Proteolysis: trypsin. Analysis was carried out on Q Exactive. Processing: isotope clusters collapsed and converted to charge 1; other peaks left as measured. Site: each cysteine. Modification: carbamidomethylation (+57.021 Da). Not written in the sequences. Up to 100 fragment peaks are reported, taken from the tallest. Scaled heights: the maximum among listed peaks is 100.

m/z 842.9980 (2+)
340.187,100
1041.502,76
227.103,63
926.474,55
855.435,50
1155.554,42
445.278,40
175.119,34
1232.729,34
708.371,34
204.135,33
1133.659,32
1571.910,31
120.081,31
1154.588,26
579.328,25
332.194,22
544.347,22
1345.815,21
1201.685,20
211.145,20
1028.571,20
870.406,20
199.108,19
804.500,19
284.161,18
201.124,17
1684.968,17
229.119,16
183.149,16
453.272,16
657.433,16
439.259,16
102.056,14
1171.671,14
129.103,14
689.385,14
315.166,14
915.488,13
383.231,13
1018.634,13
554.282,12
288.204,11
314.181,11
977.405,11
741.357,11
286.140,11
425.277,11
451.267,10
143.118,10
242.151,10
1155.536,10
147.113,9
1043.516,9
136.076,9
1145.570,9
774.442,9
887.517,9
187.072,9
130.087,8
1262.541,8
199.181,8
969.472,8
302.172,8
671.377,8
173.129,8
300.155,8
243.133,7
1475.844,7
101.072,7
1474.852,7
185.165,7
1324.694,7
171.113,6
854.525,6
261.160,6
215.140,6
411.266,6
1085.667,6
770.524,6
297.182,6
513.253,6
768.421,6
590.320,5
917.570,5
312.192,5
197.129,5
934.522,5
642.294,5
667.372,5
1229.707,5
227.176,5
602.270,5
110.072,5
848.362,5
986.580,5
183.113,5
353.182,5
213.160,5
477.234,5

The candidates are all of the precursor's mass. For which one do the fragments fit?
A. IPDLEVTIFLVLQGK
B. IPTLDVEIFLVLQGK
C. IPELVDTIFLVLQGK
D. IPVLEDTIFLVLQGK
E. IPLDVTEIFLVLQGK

The answer is C.

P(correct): 99%
Peak assignments:
* 147.113 = y1 +K
* 204.135 = y2 +G
* 332.194 = y3 +Q
* 445.278 = y4 +L
* 544.347 = y5 +V
* 657.433 = y6 +L
* 804.500 = y7 +F
* 1018.634 = y9 +TI
* 1133.659 = y10 +D
* 1232.729 = y11 +V
* 1345.815 = y12 +L
* 1474.852 = y13 +E
* 1571.910 = y14 +P
* 211.145 = b2 +IP
* 340.187 = b3 +E
* 453.272 = b4 +L
* 667.372 = b6 +VD
* 768.421 = b7 +T
* 1028.571 = b9 +IF
* 129.103 = y1-H2O
* 130.087 = y1-NH3
* 314.181 = y3-H2O
* 315.166 = y3-NH3
* 183.149 = a2
* 312.192 = a3
* 425.277 = a4
* 439.259 = int(PELV)
* 477.234 = int(DTIF)
* 554.282 = int(PELVD)
* 101.072 = imm Q
* 102.056 = imm E
* 120.081 = imm F
* 1475.844 = y13 isotope